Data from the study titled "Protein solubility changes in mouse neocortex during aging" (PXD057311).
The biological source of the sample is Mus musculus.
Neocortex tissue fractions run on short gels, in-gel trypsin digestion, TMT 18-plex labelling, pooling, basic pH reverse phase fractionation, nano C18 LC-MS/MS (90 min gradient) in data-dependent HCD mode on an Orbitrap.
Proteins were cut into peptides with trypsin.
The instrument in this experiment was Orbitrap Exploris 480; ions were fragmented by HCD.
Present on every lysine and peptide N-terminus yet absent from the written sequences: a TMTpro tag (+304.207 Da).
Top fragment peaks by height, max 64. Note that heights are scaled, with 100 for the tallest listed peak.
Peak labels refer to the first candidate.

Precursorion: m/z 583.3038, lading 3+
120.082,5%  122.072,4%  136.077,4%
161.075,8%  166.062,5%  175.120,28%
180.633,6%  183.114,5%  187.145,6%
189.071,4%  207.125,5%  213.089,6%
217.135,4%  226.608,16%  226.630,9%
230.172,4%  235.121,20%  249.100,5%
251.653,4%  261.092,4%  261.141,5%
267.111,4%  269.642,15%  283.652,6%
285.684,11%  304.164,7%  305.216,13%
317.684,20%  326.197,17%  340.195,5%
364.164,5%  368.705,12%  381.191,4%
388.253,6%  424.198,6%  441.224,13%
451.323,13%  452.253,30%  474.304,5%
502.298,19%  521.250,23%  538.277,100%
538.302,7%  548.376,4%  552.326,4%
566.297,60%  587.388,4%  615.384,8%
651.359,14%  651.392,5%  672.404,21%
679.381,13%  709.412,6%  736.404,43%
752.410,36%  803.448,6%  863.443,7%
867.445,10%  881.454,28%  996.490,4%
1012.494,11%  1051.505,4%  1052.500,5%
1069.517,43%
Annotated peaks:
161.08  GM-CO internal
175.12  y1
189.07  GM internal
207.13  PH-CO internal
235.12  PH internal
249.10  HE-H2O internal
261.09  ME internal
267.11  HE internal
269.64  y4++
304.16  y2
305.22  cleaved tag
364.16  PHE internal
424.20  y3-NH3
441.22  y3
452.25  b1
502.30  b2-CH4SO
521.25  y4-NH3
538.28  y4
538.30  a2
566.30  b2
615.38  b3-CH4SO
651.36  y5
651.39  a3
672.40  b4-CH4SO
679.38  b3
736.40  b4
752.41  y6
803.45  b5-CH4SO
863.44  y7-H2O
867.45  b5
881.45  y7
996.49  b6
1012.49  y8
1051.51  y9-H2O
1052.50  y9-H2O isotope
1069.52  y9
Plausible peptides: {"M[Oxidation]NIGMETLPHER": "99%"}
Modified residues: oxidation on M1
Chemical formula: C67[13C]7H123N19[15N]2O23S2
Calculated mass: 1746.8718 Da
Bond coverage: 11 of 11
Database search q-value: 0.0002
Observed mass: 1746.890 Da
Order taken from the database: none